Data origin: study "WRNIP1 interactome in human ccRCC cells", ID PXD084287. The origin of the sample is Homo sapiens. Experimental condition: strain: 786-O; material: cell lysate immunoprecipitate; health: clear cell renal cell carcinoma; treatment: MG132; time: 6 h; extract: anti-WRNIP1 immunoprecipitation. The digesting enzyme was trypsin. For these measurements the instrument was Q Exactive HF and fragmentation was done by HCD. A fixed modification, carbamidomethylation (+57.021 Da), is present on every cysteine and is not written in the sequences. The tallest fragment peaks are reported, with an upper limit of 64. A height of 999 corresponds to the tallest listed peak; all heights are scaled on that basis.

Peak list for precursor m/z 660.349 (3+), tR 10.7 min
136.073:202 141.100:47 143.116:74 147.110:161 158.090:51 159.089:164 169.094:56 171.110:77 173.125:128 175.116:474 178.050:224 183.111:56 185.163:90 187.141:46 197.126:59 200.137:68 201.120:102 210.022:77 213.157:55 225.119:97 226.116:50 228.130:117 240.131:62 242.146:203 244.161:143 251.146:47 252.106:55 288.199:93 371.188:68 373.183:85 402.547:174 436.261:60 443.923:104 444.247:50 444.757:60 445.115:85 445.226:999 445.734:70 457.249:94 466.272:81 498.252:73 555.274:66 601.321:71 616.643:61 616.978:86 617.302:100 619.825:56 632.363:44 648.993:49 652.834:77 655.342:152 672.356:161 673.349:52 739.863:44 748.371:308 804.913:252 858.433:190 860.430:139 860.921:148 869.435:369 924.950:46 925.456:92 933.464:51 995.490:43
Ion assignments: 158.090 = y1-NH3, 175.116 = y1, 225.119 = b2-NH3, 242.146 = b2, 371.188 = b3, 619.825 = y10(2+), 655.342 = y11(2+), 739.863 = y13-NH3(2+), 748.371 = y13(2+), 804.913 = y14(2+), 860.921 = y15-NH3(2+), 869.435 = y15(2+), 924.950 = y16-NH3(2+), 925.456 = y16-NH3(2+)+i, 933.464 = y16(2+)
Possible sequences:
* LQQ[Deamidated]LGEAHQAETEVLRR [90%]
PTMs: deamidation on Q3; Calculated monoisotopic mass: 1978.0232 Da; Backbone bonds with an ion: 7 of 16; Taxon: Homo sapiens; Measured neutral mass: 1978.025 Da; Residues whose order the peaks leave open: G5-E6, H8-R16